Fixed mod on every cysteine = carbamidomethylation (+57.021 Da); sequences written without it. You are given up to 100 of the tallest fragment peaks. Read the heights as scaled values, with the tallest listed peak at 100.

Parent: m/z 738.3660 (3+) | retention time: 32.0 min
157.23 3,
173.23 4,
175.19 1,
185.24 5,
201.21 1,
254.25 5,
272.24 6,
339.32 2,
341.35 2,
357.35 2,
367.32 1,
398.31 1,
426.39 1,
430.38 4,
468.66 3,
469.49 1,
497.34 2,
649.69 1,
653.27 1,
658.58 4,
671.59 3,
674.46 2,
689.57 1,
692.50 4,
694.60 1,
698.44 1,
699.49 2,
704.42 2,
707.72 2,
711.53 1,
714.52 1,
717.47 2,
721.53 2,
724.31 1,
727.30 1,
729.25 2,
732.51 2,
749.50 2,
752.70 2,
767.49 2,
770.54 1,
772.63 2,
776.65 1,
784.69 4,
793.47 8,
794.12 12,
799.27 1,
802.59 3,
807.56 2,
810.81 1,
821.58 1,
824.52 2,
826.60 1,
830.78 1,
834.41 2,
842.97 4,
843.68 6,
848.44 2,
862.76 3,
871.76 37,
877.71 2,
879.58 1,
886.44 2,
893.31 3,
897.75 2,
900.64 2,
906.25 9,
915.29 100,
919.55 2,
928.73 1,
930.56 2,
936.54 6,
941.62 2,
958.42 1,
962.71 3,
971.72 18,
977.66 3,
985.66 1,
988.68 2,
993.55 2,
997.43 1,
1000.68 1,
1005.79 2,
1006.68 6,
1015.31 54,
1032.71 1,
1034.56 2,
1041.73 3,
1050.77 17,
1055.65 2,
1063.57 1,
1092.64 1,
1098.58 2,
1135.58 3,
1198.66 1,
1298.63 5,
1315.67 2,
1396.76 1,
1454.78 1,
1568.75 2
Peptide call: LASISGVNGVYTDEDFDRVR (99%)
Modified residues: none; Calculated monoisotopic mass: 2212.0760 Da; Precursor error: +0.1 ppm; Share of listed intensity explained: 67%; Bond coverage: 12 of 19; Neutral mass: 2212.076 Da; Order not fixed by the main ion series: N8-V10, Y11-D13, F16-D17, R18-R20
Annotated peaks: 185.24 is b2, 254.25 is b3-H2O, 272.24 is b3, 430.38 is y3, 658.58 is y10++, 674.46 is y5-H2O, 692.50 is y5, 793.47 is y13++, 807.56 is y6, 842.97 is y14++, 871.76 is y15++, 906.25 is y16-H2O++, 915.29 is y16++, 919.55 is y7-NH3, 936.54 is y7, 962.71 is y17-H2O++, 971.72 is y17++, 1015.31 is y18++, 1041.73 is y19-H2O++, 1050.77 is y19++, 1135.58 is y9-NH3, 1298.63 is y10-NH3

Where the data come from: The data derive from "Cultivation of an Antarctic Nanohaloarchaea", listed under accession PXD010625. The sample: run type: fraction series; organism: Candidatus Nanohaloarchaeum antarcticus with Halorubrum lacusprofundi (enrichment co-culture); material: cells (whole cell protein extract); extract: SDS-PAGE gel slice, in-gel trypsin digest; fraction: gel slice 52-95 kDa. The protease used was trypsin. What were the spectra measured on? Orbitrap Fusion Lumos. Low-resolution MS/MS; allow 0.5 m/z on fragment masses.